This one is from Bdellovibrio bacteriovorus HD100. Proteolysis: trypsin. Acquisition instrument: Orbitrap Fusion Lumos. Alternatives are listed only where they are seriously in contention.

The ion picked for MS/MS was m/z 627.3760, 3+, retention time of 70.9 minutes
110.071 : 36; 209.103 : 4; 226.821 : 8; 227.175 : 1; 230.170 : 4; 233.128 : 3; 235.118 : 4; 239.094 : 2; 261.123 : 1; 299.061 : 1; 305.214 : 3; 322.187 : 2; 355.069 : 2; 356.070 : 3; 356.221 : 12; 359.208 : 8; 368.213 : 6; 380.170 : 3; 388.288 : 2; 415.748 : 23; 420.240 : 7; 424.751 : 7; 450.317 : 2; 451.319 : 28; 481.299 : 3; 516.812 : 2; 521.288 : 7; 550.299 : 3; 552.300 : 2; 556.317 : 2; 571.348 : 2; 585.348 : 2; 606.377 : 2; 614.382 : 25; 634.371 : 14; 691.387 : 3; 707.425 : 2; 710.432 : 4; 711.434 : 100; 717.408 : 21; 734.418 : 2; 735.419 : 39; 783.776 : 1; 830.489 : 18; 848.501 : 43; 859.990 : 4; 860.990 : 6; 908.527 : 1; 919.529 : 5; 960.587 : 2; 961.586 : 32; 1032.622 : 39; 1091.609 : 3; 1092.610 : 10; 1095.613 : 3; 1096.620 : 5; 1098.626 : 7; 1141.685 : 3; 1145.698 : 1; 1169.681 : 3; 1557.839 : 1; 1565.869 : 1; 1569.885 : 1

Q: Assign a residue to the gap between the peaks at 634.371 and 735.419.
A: Gap: 101.048 | Match: threonine (T) | Residue mass: 101.048

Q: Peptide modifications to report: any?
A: Yes (a TMTpro tag on the N-terminus and a TMTpro tag on K11).

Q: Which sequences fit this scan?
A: [TMTpro]-DTLTILAHPYK[TMTpro]
P(correct): 99%

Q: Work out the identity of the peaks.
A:
110.071	immonium H
209.103	int(AH)
227.175	int(IL)
233.128	int(PY-CO)
235.118	int(HP)
261.123	int(PY)
305.214	intact tag
322.187	int(LAH)
356.221	y3(2+)
420.240	b1
424.751	y4(2+)
451.319	y1
516.812	y6(2+)
521.288	b2
585.348	b8(2+)
606.377	a3
614.382	y2
634.371	b3
707.425	a4
711.434	y3
717.408	b4-H2O
735.419	b4
830.489	b5-H2O
848.501	b5
919.529	y5
961.586	b6
1032.622	b7
1141.685	a8
1145.698	y7
1169.681	b8

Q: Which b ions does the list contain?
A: b1, b2, b3, b4, b5, b6, b7 and b8.